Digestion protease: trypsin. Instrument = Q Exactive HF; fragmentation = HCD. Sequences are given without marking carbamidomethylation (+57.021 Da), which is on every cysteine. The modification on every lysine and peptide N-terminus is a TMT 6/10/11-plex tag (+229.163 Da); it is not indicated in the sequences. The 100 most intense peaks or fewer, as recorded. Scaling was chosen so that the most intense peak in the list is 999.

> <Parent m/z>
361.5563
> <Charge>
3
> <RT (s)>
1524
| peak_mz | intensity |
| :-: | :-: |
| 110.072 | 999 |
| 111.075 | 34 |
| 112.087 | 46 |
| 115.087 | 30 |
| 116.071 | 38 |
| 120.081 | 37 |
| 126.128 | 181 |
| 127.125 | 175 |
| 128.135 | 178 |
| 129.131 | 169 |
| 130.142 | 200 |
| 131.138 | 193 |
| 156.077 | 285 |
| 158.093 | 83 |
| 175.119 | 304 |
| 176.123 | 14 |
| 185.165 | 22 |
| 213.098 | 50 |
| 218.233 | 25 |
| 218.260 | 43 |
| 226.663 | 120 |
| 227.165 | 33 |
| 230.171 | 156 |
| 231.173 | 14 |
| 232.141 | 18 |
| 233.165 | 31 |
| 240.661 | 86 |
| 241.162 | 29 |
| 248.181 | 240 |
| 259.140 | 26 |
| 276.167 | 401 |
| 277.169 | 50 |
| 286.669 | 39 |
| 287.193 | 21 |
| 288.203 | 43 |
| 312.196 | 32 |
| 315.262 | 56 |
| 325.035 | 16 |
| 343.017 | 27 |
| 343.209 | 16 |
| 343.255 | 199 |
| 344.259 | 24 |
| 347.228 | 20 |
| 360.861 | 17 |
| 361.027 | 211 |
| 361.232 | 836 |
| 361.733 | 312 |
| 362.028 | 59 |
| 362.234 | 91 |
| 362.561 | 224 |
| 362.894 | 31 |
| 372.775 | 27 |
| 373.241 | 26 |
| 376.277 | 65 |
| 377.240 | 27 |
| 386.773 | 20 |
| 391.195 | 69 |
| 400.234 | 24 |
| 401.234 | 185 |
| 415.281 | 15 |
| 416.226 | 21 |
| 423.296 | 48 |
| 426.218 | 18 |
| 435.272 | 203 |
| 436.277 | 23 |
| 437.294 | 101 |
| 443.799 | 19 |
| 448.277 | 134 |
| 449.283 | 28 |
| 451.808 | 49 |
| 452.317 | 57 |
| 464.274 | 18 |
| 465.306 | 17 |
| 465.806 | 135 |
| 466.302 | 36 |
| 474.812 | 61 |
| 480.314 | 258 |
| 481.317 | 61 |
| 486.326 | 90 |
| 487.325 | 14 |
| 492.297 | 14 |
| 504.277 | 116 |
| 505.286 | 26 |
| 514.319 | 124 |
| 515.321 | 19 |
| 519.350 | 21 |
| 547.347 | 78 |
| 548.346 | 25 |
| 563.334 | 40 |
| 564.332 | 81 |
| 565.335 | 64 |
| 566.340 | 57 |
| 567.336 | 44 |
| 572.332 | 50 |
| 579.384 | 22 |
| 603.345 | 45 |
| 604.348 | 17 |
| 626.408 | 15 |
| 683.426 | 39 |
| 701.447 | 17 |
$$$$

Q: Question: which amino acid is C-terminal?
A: Arginine [R].

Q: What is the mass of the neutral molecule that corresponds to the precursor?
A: 1081.647 Da, calculated as (m/z − 1.00728) × 3.

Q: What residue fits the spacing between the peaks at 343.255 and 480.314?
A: Gap of 137.059 observed, consistent with residue mass 137.059 for histidine (H).

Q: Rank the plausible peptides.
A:
  LHVLDTR | 0.99

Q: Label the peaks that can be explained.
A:
175.12 y1
276.17 y2
391.20 y3
504.28 y4
603.35 y5
343.26 b1
480.31 b2
240.66 b2^2
579.38 b3
158.09 y1-NH3
259.14 y2-NH3
315.26 a1
452.32 a2
110.07 Imm-H
112.09 Imm-R-NH3
230.17 whole tag
126.13 tag reporter
127.13 tag reporter
128.14 tag reporter
129.13 tag reporter
130.14 tag reporter
131.14 tag reporter
111.08 Imm-H+i
176.12 y1+i
231.17 whole tag+i
241.16 b2^2+i
277.17 y2+i
344.26 b1+i
481.32 b2+i
604.35 y5+i

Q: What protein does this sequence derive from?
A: C-type lectin domain family 11 member A (Clec11a, O88201), residues 134 to 140.